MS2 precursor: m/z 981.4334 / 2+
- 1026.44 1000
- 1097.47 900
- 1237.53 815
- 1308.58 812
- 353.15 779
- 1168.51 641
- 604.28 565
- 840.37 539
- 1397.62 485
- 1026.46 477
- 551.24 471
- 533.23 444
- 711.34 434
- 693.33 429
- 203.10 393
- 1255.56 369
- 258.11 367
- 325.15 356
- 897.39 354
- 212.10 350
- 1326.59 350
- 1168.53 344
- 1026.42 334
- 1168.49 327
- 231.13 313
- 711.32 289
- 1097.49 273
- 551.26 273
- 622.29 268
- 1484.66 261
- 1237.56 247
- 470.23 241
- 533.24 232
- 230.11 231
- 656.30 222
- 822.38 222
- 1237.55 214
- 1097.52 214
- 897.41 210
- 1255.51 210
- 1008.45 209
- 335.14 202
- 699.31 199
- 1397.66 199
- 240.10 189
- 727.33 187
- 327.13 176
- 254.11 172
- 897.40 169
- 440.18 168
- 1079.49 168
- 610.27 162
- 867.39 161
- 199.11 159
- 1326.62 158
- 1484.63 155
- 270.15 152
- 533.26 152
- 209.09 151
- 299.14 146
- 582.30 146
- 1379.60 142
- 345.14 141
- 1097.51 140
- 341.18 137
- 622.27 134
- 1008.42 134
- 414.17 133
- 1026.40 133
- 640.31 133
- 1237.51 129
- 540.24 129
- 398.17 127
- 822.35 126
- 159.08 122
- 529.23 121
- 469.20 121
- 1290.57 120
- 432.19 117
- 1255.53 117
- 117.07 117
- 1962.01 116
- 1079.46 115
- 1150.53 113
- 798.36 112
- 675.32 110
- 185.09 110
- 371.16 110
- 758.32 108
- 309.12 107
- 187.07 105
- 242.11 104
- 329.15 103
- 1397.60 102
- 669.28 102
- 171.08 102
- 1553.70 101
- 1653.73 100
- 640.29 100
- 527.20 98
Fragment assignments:
159.08 → int. AS
185.09 → y2-H2O
187.07 → int. EG
199.11 → a2
203.10 → y2
209.09 → b2-H2O
240.10 → int. AEG-H2O
258.11 → int. AEG
270.15 → int. PTA
329.15 → int. AAEG
341.18 → int. PTAA
353.15 → b4-H2O
371.16 → b4
470.23 → int. PTAAE
551.24 → b6-H2O
622.29 → b7-H2O
640.29 → b7
693.33 → b8-H2O
711.34 → b8
822.35 → b9-H2O
840.37 → b9
897.40 → b10
1008.42 → b11-H2O
1026.44 → b11
1079.46 → b12-H2O
1097.47 → b12
1168.51 → b13
1237.53 → b14-H2O
1255.53 → b14
1308.58 → b15-H2O
1326.59 → b15
1379.60 → b16-H2O
1397.62 → b16
1484.66 → b17
1553.70 → b18-H2O
Rank 1: EPGSPTAAEGEAASAASSTSSP
Confidence in the match: very strong
Elemental formula: C78H124N22O37
Monoisotopic mass: 1960.8498 Da
Matched intensity: 47%
Backbone bonds with an ion: 13 of 21
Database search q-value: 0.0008
Protein: Myristoylated alanine-rich C-kinase substrate (MARCKS, P29966)
Position in protein: 115-136
Measured neutral mass: 1960.852 Da
Residues whose order the peaks leave open: E1-S4, P5-A7, S18-S20, S21-P22

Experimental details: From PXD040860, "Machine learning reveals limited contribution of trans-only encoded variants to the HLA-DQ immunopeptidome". The sample was sourced from Homo sapiens. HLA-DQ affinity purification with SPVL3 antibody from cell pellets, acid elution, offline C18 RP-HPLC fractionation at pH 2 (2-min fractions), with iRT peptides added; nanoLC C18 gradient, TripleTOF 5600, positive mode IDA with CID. The sample: run type: fraction series; strain: IHW09090; material: HLA-homozygous B lymphoblastoid cells; medium: RPMI with 15% fetal bovine serum and sodium pyruvate; extract: HLA-DQ-bound peptides (SPVL3 antibody affinity eluate); fraction: RP-HPLC fraction 18. Digestion enzyme: none used. The measurements were made on TripleTOF 5600.